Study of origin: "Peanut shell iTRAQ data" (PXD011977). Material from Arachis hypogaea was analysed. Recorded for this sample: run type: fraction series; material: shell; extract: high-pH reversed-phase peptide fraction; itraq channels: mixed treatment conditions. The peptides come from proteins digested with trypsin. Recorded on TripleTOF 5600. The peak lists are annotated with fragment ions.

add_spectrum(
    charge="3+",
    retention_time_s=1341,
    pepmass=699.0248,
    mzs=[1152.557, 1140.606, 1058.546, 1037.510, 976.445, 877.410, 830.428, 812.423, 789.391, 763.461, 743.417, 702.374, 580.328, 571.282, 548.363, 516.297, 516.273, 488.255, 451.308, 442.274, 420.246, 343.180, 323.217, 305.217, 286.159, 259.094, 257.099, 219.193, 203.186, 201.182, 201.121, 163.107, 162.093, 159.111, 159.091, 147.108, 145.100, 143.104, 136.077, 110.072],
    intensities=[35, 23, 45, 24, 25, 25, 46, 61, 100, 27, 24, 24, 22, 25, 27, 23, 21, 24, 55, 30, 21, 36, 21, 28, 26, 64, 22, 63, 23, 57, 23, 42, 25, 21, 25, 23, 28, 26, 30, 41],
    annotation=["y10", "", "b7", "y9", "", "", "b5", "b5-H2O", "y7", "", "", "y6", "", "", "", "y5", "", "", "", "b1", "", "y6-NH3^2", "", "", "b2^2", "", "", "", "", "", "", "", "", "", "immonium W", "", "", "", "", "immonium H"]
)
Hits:
- [+304.2054]-HETASIDTFSWGVANR [confident, 99%]
Modified residues: an iTRAQ 8-plex tag on the N-terminus | Theoretical neutral mass: 2094.0437 Da | Precursor error: +4.2 ppm | Bonds covered: 8 of 15 | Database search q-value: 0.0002